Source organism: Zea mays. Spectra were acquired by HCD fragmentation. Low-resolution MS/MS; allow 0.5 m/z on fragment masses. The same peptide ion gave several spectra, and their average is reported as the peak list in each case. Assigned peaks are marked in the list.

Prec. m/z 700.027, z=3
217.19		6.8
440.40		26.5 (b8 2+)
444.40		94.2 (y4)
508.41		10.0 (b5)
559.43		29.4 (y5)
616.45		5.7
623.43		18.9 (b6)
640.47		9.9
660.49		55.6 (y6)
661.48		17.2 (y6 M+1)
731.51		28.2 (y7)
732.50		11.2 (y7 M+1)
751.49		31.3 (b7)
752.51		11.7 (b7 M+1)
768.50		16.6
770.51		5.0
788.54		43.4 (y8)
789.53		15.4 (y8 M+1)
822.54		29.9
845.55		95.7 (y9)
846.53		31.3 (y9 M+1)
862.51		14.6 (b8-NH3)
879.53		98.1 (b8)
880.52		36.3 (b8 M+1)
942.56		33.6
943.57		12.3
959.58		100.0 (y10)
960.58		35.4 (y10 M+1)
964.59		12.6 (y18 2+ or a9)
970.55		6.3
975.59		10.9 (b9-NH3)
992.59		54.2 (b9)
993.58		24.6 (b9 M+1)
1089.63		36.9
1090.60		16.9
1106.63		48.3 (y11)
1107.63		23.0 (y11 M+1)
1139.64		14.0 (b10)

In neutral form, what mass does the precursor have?
By the relation M = (m/z − 1.00728) × 3, M is 2097.059 Da.

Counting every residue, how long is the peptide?
20 residues in total.

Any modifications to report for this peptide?
No, none.

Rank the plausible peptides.
GLLHSDQQLFNGGATDGLVR - very strong

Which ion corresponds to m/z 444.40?
The peak at m/z 444.40 belongs to y4, i.e. the last 4 residues (GLVR), charge 1+.

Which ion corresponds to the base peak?
The peak at m/z 959.58 belongs to y10, i.e. the last 10 residues (NGGATDGLVR), charge 1+.